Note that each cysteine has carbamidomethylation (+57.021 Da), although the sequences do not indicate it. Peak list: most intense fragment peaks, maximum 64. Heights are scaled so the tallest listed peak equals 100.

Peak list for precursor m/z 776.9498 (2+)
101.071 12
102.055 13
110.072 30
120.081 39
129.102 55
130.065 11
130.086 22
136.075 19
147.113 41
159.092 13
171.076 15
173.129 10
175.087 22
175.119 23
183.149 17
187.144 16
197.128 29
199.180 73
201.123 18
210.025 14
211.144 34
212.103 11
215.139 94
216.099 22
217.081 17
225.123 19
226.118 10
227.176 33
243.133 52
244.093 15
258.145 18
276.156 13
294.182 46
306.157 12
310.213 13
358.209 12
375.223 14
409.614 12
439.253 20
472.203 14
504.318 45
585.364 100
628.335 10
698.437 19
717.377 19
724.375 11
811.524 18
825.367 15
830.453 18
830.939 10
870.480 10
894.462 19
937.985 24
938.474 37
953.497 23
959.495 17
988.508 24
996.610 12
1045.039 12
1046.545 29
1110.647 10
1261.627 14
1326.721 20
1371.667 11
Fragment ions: 147.113 [y1 +K]; 276.156 [y2 +E]; 375.223 [y3 +V]; 585.364 [y5 +PL]; 698.437 [y6 +L]; 811.524 [y7 +L]; 996.610 [y9 +GQ]; 1110.647 [y10 +N]; 1326.721 [y12 +SE]; 227.176 [b2 +IL]; 129.102 [y1-H2O]; 130.086 [y1-NH3]; 258.145 [y2-H2O]; 199.180 [a2]; 310.213 [PLV internal]; 439.253 [PLVE internal]; 101.071 [Q immonium]; 102.055 [E immonium]
Top hit: ILSENGQLLPLVEK, confident
Modifications: none | Precursor mass error: -1.4 ppm | Explained intensity: 34% | Protein match: Ubiquitin carboxyl-terminal hydrolase (DPMN_151947, A0A9D4J7G5) | Precursor neutral mass: 1551.885 Da

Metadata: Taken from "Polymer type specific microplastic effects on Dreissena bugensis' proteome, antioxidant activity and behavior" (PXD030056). Taxonomy: Dreissena rostriformis bugensis. The enzyme used for digestion was trypsin. Mass spectrometer: Q Exactive HF-X.